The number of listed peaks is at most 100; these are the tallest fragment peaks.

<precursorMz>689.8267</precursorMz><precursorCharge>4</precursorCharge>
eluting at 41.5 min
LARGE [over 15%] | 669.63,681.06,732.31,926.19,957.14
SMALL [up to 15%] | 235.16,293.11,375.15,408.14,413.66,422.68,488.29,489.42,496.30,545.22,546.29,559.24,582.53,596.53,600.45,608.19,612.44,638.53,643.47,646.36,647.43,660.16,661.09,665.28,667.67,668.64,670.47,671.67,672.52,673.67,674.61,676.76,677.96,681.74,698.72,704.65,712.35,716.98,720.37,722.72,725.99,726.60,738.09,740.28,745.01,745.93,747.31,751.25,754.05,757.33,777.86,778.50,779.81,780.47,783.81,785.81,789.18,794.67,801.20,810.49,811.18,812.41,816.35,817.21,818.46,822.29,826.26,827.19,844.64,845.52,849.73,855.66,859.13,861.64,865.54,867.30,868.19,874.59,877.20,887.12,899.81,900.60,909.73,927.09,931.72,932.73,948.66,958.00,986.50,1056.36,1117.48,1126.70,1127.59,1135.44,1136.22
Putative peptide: YEDIKENITM[Oxidation]REEMNPTTGIAER 60% or YEDIKENITMREEM[Oxidation]NPTTGIAER 40%
The site of the modification is ambiguous.
Observed mass: 2755.278 Da
Matched peaks (top candidate): b15++ at 957.14, b18-H2O+++ or b18-NH3+++ at 732.31, y12++ at 674.61, y5 at 545.22, y21-H2O+++ or y21-NH3+++ at 816.35, y6 at 646.36, b15+++ at 638.53, y21+++ at 822.29, y3 at 375.15, y6 13C at 647.43, y4 at 488.29, y5 13C at 546.29, b3 at 408.14, y7 at 747.31, b2 at 293.11

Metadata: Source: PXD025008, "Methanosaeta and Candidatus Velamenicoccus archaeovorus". Experimental condition: run type: fraction series; organism: Methanosaeta and Candidatus Velamenicoccus archaeovorus (enrichment culture); material: cells; medium: methanogenic medium with limonene as carbon source; extract: 10 000 S pellet (10kS cells); fraction: gel slice 01. The protease used was trypsin. Peptides were fragmented with CID and the spectra were recorded on LTQ Orbitrap Velos. MS2 resolution: low (0.5 m/z tolerance).